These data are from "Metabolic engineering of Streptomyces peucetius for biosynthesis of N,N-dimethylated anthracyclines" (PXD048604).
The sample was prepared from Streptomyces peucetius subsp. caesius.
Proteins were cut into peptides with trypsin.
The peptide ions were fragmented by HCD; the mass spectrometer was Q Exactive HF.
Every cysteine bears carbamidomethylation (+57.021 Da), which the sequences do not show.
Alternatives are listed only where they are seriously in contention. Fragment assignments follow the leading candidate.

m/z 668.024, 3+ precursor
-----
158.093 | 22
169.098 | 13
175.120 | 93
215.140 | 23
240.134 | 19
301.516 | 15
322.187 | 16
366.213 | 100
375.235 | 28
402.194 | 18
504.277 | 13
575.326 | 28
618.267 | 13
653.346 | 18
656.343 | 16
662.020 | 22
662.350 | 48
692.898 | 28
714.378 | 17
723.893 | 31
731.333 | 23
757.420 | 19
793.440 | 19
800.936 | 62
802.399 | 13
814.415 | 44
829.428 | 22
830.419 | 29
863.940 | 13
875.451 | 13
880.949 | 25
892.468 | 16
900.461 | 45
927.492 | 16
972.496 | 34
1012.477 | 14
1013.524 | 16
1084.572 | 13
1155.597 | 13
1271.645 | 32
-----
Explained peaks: 158.093: y(1)-NH3 | 175.120: y(1) | 366.213: y(6)++ | 375.235: y(3) | 402.194: b(3) | 504.277: y(4) | 618.267: b(5) | 662.020: prec-H2O+++ | 662.350: prec-NH3+++ | 692.898: y(13)++ | 714.378: b(13)++ | 757.420: y(14)++ | 800.936: y(15)++ | 814.415: b(15)++ | 829.428: y(7)-NH3 | 830.419: b(7) | 863.940: b(16)++ | 900.461: y(8)-NH3 | 927.492: y(17)-NH3++ | 972.496: b(9) | 1084.572: y(10)-NH3 | 1155.597: y(11)-NH3 | 1271.645: b(12)
Possible sequences:
1. MNRSELVAALADRAEVTR (0.99)
Modifications: none
Formula: C82H144N28O28S
Theoretical neutral mass: 2001.0426 Da
Matched intensity: 70%
From protein: HU family DNA-binding protein (OGH68_13450, A0ABY6I5X0)
Species: Streptomyces peucetius
Observed mass: 2001.050 Da
Residues whose order the peaks leave open: M1-R3, L6-V7, L10-D12